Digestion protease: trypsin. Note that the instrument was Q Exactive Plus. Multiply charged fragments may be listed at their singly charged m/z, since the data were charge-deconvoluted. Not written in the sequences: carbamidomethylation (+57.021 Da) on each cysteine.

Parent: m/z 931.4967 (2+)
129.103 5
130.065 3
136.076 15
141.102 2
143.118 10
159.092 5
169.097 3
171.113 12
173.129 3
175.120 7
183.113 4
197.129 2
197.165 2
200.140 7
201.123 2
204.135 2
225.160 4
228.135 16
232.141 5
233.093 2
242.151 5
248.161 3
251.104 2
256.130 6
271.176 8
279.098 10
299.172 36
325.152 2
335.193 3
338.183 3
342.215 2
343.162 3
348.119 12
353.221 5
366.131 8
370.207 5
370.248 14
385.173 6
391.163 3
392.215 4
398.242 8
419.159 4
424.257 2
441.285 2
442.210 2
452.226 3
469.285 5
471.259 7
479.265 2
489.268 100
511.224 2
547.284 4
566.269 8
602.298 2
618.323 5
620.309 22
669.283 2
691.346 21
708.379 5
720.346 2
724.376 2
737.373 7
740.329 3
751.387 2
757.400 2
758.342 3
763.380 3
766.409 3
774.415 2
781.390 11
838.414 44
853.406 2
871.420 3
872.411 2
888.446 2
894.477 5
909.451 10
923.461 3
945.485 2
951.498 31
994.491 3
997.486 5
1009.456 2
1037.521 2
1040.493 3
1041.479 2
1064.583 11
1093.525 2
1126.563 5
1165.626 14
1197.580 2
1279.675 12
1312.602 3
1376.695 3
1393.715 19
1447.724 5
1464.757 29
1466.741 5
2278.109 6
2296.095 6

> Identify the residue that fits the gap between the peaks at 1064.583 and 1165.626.
Taking the difference yields 101.043, in agreement with threonine (T), residue mass 101.048.

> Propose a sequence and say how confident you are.
* AVAGVANNTLIFAMPGSTK - 99%

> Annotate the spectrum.
* 129.103 = y(1)-H2O
* 143.118 = a(2)
* 171.113 = b(2)
* 228.135 = int. VAG
* 242.151 = b(3)
* 248.161 = y(2)
* 271.176 = a(4)
* 299.172 = b(4)
* 335.193 = y(3)
* 343.162 = int. PGST
* 370.248 = a(5)
* 392.215 = y(4)
* 398.242 = b(5)
* 471.259 = y(5)-H2O
* 489.268 = y(5)
* 602.298 = y(6)-H2O
* 620.309 = y(6)
* 691.346 = y(7)
* 781.390 = b(9)-NH3
* 838.414 = y(8)
* 894.477 = b(10)-NH3
* 951.498 = y(9)
* 1064.583 = y(10)
* 1165.626 = y(11)
* 1279.675 = y(12)
* 1376.695 = y(13)-NH3
* 1393.715 = y(13)
* 1447.724 = y(14)-NH3
* 1464.757 = y(14)